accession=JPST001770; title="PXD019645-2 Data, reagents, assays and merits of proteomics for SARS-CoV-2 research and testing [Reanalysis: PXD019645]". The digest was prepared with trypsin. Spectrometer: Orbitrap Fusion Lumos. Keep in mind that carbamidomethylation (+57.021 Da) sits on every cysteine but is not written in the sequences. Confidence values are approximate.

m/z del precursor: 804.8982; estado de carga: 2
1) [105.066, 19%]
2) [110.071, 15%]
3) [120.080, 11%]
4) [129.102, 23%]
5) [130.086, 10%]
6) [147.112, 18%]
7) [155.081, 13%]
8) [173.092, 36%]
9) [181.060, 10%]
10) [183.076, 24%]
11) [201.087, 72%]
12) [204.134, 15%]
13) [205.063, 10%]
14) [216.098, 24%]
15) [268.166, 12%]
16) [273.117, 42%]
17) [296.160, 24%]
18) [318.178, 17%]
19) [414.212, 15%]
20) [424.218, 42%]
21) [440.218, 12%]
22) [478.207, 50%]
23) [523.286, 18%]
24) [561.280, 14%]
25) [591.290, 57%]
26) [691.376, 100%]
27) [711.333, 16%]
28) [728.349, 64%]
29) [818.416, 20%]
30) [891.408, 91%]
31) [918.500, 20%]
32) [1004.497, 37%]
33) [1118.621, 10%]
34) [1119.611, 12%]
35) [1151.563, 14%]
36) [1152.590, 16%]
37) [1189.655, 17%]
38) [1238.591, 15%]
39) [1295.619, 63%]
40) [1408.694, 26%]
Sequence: EALGSFIYHLCNGK
Chance of being right: 99%
PTMs: only the fixed ones | Chemical formula: C72H109N19O21S | Precursor mass error: +3.3 ppm | Bonds covered: 12 of 13 | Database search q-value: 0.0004 | Order not fixed by the main ion series: E1-A2
Fragment ions: 110.071 = Imm-H, 120.080 = Imm-F, 129.102 = y(1)-H2O, 130.086 = y(1)-NH3, 147.112 = y(1), 173.092 = a(2), 183.076 = b(2)-H2O, 201.087 = b(2), 204.134 = y(2), 296.160 = b(3)-H2O, 318.178 = y(3), 414.212 = internal-IYH, 440.218 = b(5)-H2O, 478.207 = y(4), 561.280 = internal-FIYH, 591.290 = y(5), 728.349 = y(6), 891.408 = y(7), 1004.497 = y(8), 1151.563 = y(9), 1238.591 = y(10), 1295.619 = y(11), 1408.694 = y(12)